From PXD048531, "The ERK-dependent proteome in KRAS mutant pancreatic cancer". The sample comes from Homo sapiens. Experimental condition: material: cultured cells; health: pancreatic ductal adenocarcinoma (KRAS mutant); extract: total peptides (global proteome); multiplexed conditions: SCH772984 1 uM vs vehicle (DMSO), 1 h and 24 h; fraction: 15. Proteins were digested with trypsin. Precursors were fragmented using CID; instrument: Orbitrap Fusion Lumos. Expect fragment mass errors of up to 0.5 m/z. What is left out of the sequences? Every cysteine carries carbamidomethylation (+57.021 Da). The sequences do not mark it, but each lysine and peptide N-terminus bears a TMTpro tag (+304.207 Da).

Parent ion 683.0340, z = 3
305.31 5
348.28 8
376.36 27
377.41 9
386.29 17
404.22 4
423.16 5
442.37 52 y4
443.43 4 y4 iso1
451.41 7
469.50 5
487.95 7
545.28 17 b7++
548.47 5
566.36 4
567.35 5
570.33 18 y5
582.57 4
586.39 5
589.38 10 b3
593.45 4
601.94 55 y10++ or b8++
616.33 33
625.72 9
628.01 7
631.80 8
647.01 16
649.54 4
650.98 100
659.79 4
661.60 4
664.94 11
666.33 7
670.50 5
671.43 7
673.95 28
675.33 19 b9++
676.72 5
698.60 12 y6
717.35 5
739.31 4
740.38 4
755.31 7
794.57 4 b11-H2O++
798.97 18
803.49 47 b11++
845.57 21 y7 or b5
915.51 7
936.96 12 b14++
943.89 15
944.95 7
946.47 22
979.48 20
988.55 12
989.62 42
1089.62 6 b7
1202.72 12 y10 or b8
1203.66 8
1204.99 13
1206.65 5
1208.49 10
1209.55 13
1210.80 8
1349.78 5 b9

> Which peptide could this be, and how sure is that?
* NAVQQEDLFQQPGLR [confident]

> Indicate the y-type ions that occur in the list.
y4, y5 and y6.